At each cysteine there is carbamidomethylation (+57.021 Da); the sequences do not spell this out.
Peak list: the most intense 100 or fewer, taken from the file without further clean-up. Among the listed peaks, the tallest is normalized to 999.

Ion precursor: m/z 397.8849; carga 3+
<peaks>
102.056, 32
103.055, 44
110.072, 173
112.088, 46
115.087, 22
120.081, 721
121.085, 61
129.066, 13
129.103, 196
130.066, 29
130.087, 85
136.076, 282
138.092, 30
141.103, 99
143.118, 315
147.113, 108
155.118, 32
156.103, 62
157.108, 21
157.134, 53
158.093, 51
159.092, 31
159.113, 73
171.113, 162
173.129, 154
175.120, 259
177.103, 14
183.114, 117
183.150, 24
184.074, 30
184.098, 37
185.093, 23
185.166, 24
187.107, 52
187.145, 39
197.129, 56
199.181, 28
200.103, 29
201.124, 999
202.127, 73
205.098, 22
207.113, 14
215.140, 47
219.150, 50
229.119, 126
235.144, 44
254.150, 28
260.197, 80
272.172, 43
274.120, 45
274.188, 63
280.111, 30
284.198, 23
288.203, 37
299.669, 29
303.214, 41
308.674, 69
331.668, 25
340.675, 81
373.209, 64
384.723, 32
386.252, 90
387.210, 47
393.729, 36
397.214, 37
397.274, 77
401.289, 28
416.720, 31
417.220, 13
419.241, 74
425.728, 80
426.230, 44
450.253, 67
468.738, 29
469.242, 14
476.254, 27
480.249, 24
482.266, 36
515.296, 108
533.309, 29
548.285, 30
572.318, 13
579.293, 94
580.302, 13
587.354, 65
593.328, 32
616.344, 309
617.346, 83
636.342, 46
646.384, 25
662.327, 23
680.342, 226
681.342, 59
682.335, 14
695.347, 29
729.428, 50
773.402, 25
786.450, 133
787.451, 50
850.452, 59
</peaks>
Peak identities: imm(E) 102.056, imm(R-NH3) 112.088, y1-H2O+ 157.108, y1-NH3+ 158.093, y1+ 175.120, a2+ 201.124, a2+ isotope 202.127, b2+ 229.119, int. LLG 284.198, y2+ 303.214, y5-CH4SO++ 308.674, y5-H2O++ 331.668, y5++ 340.675, y3-CH4SO+ 386.252, y7-CH4SO++ 393.729, y7-H2O++ 416.720, y7-H2O++ isotope 417.220, y7++ 425.728, y7++ isotope 426.230, y3+ 450.253, y8++ 482.266, y4-CH4SO+ 515.296, y4+ 579.293, y4+ isotope 580.302, y5-CH4SO+ 616.344, y5-CH4SO+ isotope 617.346, y5-H2O+ 662.327, y5+ 680.342, y5+ isotope 681.342, y6-CH4SO+ 729.428, y7-CH4SO+ 786.450, y7-CH4SO+ isotope 787.451, y7+ 850.452
Proposed sequence: DLLGLTEM[+15.9949]KR
Confidence: very high, 99%
Calculated monoisotopic mass: 1190.6329 Da
Precursor mass error: -0.0 ppm
Intensity explained: 43%
Backbone bonds with an ion: 7 of 9
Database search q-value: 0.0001
Protein: Exportin-1 (NCU01820, Q7RWC2)
Protein positions: 521-530
Residues the ladder does not order: D1-L2, G4-L5

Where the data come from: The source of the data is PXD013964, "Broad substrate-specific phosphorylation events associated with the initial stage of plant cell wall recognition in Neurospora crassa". Species of origin: Neurospora crassa. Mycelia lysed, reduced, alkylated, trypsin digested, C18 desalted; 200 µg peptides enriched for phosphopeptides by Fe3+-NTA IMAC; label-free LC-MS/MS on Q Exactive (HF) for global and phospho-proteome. Enzymatic digestion was performed using trypsin.